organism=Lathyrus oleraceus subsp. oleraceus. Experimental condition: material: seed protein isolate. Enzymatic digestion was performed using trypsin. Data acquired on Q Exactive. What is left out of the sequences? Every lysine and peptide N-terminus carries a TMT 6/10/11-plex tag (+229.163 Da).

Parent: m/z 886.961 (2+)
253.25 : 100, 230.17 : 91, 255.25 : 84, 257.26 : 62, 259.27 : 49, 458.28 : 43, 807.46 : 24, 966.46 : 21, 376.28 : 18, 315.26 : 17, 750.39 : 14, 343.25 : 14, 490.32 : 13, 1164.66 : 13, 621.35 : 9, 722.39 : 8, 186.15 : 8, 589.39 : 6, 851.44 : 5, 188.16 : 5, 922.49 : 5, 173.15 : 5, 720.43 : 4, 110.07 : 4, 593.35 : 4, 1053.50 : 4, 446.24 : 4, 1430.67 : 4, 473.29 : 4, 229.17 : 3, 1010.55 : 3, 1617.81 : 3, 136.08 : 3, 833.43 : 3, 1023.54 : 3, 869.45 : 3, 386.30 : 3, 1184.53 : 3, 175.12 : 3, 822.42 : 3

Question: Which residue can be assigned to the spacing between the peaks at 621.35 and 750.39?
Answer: A residue mass of 129.04, that of glutamate (E), matches the observed gap of 129.04.

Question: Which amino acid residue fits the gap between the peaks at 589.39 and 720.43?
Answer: It works out to 131.04, which fits methionine (M) (residue mass 131.04).

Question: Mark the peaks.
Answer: {"immonium Y": 136.08, "tag ion": 230.17, "a1": 315.26, "b1": 343.25, "y1": 376.28, "b2": 458.28, "y2-NH3": 473.29, "y2": 490.32, "y3": 589.39, "a3": 593.35, "b3": 621.35, "y4": 720.43, "a4": 722.39, "b4": 750.39, "y5": 807.46, "b5-H2O": 833.43, "b5": 851.44, "y6": 922.49, "b6": 966.46, "y7": 1023.54, "b7": 1053.50, "b8": 1184.53, "y10": 1430.67}

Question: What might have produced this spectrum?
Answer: IDYETN[+0.9840]SMVNK, high, 99%

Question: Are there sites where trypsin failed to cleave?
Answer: There are none.